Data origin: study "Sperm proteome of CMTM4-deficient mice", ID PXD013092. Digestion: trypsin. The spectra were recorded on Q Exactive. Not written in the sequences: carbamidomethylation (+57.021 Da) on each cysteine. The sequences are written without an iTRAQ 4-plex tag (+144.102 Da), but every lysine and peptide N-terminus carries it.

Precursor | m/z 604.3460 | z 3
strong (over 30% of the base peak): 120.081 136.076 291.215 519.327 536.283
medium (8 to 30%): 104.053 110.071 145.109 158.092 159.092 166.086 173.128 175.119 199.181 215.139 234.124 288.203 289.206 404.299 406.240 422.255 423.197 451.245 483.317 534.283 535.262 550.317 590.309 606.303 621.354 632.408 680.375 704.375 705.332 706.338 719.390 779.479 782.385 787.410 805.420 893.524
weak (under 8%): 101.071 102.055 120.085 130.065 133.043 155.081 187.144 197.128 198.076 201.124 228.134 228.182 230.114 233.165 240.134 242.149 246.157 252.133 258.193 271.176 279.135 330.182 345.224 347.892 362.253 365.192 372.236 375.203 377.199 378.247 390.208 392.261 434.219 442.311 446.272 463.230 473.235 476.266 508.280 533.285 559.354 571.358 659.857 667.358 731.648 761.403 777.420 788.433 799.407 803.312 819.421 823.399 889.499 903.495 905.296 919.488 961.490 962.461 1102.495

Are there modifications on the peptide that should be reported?
The answer is no.

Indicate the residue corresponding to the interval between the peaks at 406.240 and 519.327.
The residue mass of leucine or isoleucine (L/I) is 113.084, which matches the gap of 113.087.

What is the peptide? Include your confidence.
{"YDLPATINFILDK": "confident, 99%"}

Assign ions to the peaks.
120.081 imm F | 136.076 imm Y | 145.109 whole tag | 291.215 y1 | 375.203 INF internal | 406.240 y2 | 423.197 b2 | 508.280 a3 | 519.327 y3 | 536.283 b3 | 632.408 y4 | 704.375 b5 | 779.479 y5 | 787.410 b6-H2O | 805.420 b6 | 893.524 y6

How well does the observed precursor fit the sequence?
The deviation from the calculated m/z of 604.3446 is +2.3 ppm.